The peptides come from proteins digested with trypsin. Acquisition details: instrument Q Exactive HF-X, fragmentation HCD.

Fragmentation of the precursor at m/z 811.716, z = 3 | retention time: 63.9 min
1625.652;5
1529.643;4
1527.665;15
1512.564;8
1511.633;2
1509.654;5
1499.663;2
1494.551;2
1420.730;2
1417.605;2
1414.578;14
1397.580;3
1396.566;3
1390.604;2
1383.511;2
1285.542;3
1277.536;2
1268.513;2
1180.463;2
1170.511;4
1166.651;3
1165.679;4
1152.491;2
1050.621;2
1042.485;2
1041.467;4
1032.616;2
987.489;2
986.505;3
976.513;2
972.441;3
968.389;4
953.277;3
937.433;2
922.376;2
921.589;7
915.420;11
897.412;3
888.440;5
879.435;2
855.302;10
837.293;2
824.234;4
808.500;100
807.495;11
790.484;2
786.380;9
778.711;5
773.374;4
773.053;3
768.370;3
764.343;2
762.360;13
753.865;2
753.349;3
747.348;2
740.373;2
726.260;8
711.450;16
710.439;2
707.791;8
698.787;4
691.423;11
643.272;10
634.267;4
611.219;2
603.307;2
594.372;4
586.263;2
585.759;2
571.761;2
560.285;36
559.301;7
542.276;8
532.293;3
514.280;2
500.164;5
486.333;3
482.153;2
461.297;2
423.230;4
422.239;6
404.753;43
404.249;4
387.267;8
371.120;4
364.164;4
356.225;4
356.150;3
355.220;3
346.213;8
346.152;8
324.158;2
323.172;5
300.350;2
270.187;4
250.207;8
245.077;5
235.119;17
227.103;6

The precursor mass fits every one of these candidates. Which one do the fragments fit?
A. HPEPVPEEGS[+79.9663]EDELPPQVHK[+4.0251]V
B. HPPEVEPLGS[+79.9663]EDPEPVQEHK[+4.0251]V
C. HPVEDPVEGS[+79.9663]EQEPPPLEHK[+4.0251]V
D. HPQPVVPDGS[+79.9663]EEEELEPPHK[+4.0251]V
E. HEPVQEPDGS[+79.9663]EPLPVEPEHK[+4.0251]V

A, namely HPEPVPEEGS[+79.9663]EDELPPQVHK[+4.0251]V. In terms of matched b and y ions, the counts are 20 for A, 6 for B, 3 for C, 4 for D and 3 for E.

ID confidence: confident
Assigned peaks: 227.103 -> internal PE, 235.119 -> b(2), 245.077 -> internal ED, 250.207 -> y(2), 270.187 -> internal HK[+4.0251], 323.172 -> internal PPQ, 324.158 -> internal PEP, 346.152 -> b(3)-H2O, 356.225 -> y(6)(2+), 364.164 -> b(3), 387.267 -> y(3), 404.753 -> y(7)(2+), 422.239 -> internal PPQV, 461.297 -> y(8)(2+), 486.333 -> y(4), 532.293 -> a(5), 542.276 -> b(5)-H2O, 559.301 -> internal PPQVH, 560.285 -> b(5), 585.759 -> b(11)-H3PO4(2+), 586.263 -> b(11)-H3PO4(2+) iso1, 594.372 -> internal PQVHK[+4.0251], 643.272 -> b(12)-H3PO4(2+), 691.423 -> internal PPQVHK[+4.0251], 707.791 -> b(13)-H3PO4(2+), 711.450 -> y(6), 764.343 -> b(14)-H3PO4(2+), 768.370 -> b(7)-H2O, 786.380 -> b(7), 808.500 -> y(7), 888.440 -> y(16)-H3PO4(2+), 897.412 -> b(8)-H2O, 915.420 -> b(8), 921.589 -> y(8), 937.433 -> y(16)(2+), 972.441 -> b(9), 986.505 -> y(18)-H3PO4(2+), 1032.616 -> y(9)-H2O, 1041.467 -> b(10)-H3PO4, 1050.621 -> y(9), 1170.511 -> b(11)-H3PO4, 1285.542 -> b(12)-H3PO4, 1383.511 -> b(12), 1414.578 -> b(13)-H3PO4, 1420.730 -> y(13)-H3PO4, 1494.551 -> b(13)-H2O, 1512.564 -> b(13), 1527.665 -> b(14)-H3PO4, 1625.652 -> b(14)